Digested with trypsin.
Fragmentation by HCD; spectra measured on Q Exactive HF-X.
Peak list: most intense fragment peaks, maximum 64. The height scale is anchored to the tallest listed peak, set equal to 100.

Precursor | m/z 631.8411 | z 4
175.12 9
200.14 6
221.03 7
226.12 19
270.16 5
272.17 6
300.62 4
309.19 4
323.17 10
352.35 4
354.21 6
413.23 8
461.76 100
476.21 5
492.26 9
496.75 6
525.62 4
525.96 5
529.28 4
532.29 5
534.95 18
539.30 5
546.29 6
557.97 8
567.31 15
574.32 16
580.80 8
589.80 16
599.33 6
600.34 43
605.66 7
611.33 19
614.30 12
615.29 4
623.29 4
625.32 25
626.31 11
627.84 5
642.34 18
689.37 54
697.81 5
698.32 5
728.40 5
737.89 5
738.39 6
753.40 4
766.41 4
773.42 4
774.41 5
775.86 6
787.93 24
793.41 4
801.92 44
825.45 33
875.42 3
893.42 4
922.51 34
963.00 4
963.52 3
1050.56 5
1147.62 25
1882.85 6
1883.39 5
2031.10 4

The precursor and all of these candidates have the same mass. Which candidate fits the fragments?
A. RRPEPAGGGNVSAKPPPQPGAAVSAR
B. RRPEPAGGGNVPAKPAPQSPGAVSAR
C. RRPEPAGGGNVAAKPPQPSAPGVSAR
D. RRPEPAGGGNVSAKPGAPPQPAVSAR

The peptide is RRPEPAGGGNVSAKPGAPPQPAVSAR (D). b and y ions with a match: 14 for A, 5 for B, 5 for C and 25 for D.

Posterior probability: 0.99
Peak labels: y1 175.12; y6 600.34; y7 728.40; y8 825.45; y8(2+) 413.23; y9 922.51; y9(2+) 461.76; y11 1050.56; y12 1147.62; y12(2+) 574.32; b4 539.30; b4(2+) 270.16; b10(2+) 496.75; b11(2+) 546.29; b12(2+) 589.80; b13(2+) 625.32; b14(2+) 689.37; b15(2+) 737.89; b15(3+) 492.26; b16(2+) 766.41; b17(2+) 801.92; b17(3+) 534.95; b18(3+) 567.31; b20(2+) 963.00; b20(3+) 642.34; b12-H2O(2+) 580.80; b17-NH3(2+) 793.41; internal AK 200.14; internal PQ 226.12; internal PPQ 323.17; internal AKPG 354.21; b15(2+) M+1 738.39